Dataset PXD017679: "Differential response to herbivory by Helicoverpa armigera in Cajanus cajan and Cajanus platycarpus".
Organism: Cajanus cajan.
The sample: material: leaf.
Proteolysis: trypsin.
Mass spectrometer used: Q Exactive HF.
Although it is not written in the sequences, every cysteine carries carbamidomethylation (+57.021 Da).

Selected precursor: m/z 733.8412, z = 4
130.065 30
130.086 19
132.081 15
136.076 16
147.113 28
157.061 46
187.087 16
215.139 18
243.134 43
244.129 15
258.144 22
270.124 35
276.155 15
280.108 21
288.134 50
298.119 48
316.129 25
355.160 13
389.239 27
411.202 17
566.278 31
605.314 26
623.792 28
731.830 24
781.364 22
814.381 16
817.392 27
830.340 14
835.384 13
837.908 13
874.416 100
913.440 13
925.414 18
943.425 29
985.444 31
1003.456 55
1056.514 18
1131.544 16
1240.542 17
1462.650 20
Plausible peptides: {"EWLESQGHQYIVTDDKEGPDSELEK": "99%"}
Modified residues: none
Calculated mass: 2931.3410 Da
Precursor error: -1.8 ppm
Bond coverage: 14 of 24
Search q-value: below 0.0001
Neutral mass: 2931.336 Da
Marked peaks:
* 130.09 = y1-NH3+
* 136.08 = imm Y
* 147.11 = y1+
* 215.14 = internal LE-CO
* 243.13 = internal LE
* 244.13 = internal DK
* 258.14 = y2-H2O+
* 276.16 = y2+
* 288.13 = a2+
* 298.12 = b2-H2O+
* 316.13 = b2+
* 389.24 = y3+
* 411.20 = b3-H2O+
* 566.28 = y10++
* 605.31 = y5+
* 623.79 = y11++
* 731.83 = y13++
* 781.36 = y14++
* 817.39 = y7+
* 835.38 = y22+++
* 837.91 = y15++
* 874.42 = y8+
* 985.44 = y9-H2O+
* 1003.46 = y9+
* 1131.54 = y10+
* 1240.54 = b10-H2O+
* 1462.65 = y13+